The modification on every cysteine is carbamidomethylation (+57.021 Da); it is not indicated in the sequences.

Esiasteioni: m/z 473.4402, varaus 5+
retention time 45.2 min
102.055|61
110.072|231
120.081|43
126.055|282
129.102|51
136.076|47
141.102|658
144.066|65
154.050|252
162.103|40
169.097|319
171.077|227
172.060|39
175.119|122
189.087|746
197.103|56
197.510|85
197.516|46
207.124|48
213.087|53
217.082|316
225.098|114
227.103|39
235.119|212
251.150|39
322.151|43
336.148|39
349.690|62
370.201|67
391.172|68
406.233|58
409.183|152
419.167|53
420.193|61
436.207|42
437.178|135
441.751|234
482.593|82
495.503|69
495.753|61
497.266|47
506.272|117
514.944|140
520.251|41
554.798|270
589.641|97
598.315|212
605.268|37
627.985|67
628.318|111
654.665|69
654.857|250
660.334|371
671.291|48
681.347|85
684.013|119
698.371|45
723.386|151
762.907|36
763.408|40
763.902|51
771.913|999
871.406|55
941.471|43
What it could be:
1. SEPAPDSHPHLSPEALGYFRR [firm, 99%]
Modifications: none; Theoretical neutral mass: 2362.1454 Da; Precursor mass error: +8.1 ppm; Matched intensity: 79%; Measured neutral mass: 2362.165 Da; Order not shown by the fragments: S1-E2, S7-H8, G17-R20
Fragment matches:
- 102.055: immonium E
- 110.072: immonium H
- 120.081: immonium F
- 136.076: immonium Y
- 141.102: int. PA-CO
- 169.097: int. PA
- 175.119: y1
- 189.087: a2
- 197.103: int. SH-CO
- 207.124: int. HP-CO
- 213.087: int. PD
- 217.082: b2
- 225.098: int. SH
- 227.103: int. EP
- 235.119: int. HP
- 251.150: int. HL
- 322.151: int. SHP
- 349.690: y5²⁺
- 370.201: y9³⁺
- 406.233: y6²⁺
- 437.178: int. PDSH
- 441.751: y7²⁺
- 482.593: y12³⁺
- 497.266: y8-H2O²⁺
- 506.272: y8²⁺
- 514.944: y13³⁺
- 554.798: y9²⁺
- 589.641: y15³⁺
- 598.315: y10²⁺
- 605.268: int. PAPDSH
- 627.985: y16³⁺
- 628.318: y16³⁺ 13C
- 654.857: y11²⁺
- 660.334: y17³⁺
- 671.291: int. PDSHPH
- 681.347: y5-NH3
- 684.013: y18³⁺
- 698.371: y5
- 723.386: y12²⁺
- 762.907: y13-H2O²⁺
- 763.408: y13-H2O²⁺ 13C
- 771.913: y13²⁺
- 941.471: y16²⁺

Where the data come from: The sample analysed here came from Homo sapiens. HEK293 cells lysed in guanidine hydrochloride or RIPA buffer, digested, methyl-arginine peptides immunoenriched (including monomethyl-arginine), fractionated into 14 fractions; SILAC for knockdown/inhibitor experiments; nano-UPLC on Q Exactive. Digestion was done with trypsin. MS/MS fragmentation: HCD.